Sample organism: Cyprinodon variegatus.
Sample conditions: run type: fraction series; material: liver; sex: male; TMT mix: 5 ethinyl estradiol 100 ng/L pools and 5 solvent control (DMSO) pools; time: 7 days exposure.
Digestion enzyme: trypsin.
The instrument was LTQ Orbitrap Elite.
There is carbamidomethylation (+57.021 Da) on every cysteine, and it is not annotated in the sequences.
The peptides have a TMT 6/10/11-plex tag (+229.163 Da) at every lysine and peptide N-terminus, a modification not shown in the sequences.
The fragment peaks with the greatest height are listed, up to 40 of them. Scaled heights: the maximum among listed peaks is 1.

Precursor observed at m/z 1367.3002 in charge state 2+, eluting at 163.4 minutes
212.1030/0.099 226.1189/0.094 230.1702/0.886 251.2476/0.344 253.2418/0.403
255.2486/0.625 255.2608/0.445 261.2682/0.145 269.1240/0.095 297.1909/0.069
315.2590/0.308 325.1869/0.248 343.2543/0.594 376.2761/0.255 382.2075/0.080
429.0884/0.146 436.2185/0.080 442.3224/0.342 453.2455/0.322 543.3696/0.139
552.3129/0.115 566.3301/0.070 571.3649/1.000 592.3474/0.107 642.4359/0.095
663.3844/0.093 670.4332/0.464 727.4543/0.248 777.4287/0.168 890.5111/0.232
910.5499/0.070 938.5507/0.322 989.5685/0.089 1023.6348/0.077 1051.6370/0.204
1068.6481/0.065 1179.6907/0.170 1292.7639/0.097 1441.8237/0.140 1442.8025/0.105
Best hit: IVEVGPNLQIPAGVQVINATDK (confidence 99%)
Mods: only the fixed ones; Molecular formula: C117[13C]8H211N29[15N]2O36; Calculated monoisotopic mass: 2732.5842 Da; Precursor error: +0.6 ppm; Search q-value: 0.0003; From protein: Dihydropyrimidinase (A0A3Q2CQB2); Residues: 32-53; Protein's organism: Cyprinodon variegatus; Residues the ladder does not order: P6-N7, P11-V16, T20-D21
Peak labels:
212.1030/0.099(internal PN) 226.1189/0.094(internal PAG) 230.1702/0.886(intact tag) 251.2476/0.344(?) 253.2418/0.403(?)
255.2486/0.625(?) 255.2608/0.445(?) 261.2682/0.145(?) 269.1240/0.095(internal GPN) 297.1909/0.069(?)
315.2590/0.308(a1) 325.1869/0.248(internal PNL) 343.2543/0.594(b1) 376.2761/0.255(y1) 382.2075/0.080(internal GPNL)
429.0884/0.146(?) 436.2185/0.080(?) 442.3224/0.342(b2) 453.2455/0.322(internal PNLQ) 543.3696/0.139(a3)
552.3129/0.115(internal PAGVQV) 566.3301/0.070(internal PNLQI) 571.3649/1.000(b3) 592.3474/0.107(y3) 642.4359/0.095(a4)
663.3844/0.093(y4) 670.4332/0.464(b4) 727.4543/0.248(b5) 777.4287/0.168(y5) 890.5111/0.232(y6)
910.5499/0.070(a7) 938.5507/0.322(b7) 989.5685/0.089(?) 1023.6348/0.077(a8) 1051.6370/0.204(b8)
1068.6481/0.065(?) 1179.6907/0.170(b9) 1292.7639/0.097(b10) 1441.8237/0.140(y12) 1442.8025/0.105(?)